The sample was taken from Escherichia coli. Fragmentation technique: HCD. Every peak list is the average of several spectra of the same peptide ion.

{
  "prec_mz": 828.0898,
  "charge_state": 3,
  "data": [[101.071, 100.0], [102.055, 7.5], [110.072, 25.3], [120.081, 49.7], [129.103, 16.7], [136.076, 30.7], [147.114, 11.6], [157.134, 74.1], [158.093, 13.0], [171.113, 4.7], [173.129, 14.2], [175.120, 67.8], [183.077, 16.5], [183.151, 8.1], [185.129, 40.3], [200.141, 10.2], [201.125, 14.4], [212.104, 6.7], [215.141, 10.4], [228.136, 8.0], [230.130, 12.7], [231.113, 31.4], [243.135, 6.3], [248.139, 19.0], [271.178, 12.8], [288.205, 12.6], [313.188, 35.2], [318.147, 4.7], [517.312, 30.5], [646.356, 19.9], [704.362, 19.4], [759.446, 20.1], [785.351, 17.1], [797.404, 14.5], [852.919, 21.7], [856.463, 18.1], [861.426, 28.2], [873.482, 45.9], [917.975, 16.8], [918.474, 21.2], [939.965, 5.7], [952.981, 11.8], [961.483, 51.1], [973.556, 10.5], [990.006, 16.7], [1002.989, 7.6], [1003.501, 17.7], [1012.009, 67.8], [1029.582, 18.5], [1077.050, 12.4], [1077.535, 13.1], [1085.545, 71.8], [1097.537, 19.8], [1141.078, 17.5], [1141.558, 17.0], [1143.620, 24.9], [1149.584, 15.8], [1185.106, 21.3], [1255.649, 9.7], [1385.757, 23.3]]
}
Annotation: 175.120 [y1 +R] | 288.205 [y2 +I] | 517.312 [y4 +QT] | 646.356 [y5 +E] | 759.446 [y6 +L] | 873.482 [y7 +N] | 1029.582 [y9 +GV] | 1143.620 [y10 +N] | 704.362 [y12 2+ +LE[Cation:Na]] | 797.404 [y14 2+ +AD] | 861.426 [y15 2+ +Q] | 917.975 [y16 2+ +L] | 961.483 [y17 2+ +S] | 1012.009 [y18 2+ +T] | 1085.545 [y19 2+ +F] | 1149.584 [y20 2+ +Q] | 1185.106 [y21 2+ +A] | 185.129 [b2 +LA] | 313.188 [b3 +Q] | 158.093 [y1-NH3] | 271.178 [y2-NH3] | 856.463 [y7-NH3] | 852.919 [y15-NH3 2+] | 952.981 [y17-NH3 2+] | 1002.989 [y18-H2O 2+] | 1003.501 [y18-NH3 2+] | 1077.050 [y19-NH3 2+] | 1141.078 [y20-NH3 2+] | 157.134 [a2] | 173.129 [internal-SL-CO] | 200.141 [internal-NL-CO] | 201.125 [internal-SL] | 215.141 [internal-TI] | 228.136 [internal-NL] | 243.135 [internal-LE] | 101.071 [immonium Q] | 102.055 [immonium E] | 120.081 [immonium F] | 918.474 [y16 2+ isotope] | 1077.535 [y19-NH3 2+ isotope]
Putative peptide: LAQFTSLQADLENGVNLEQTIR with a sodium ion in place of a proton (+21.982 Da); the site is not settled
How sure: 0.99
Other possibilities: n/a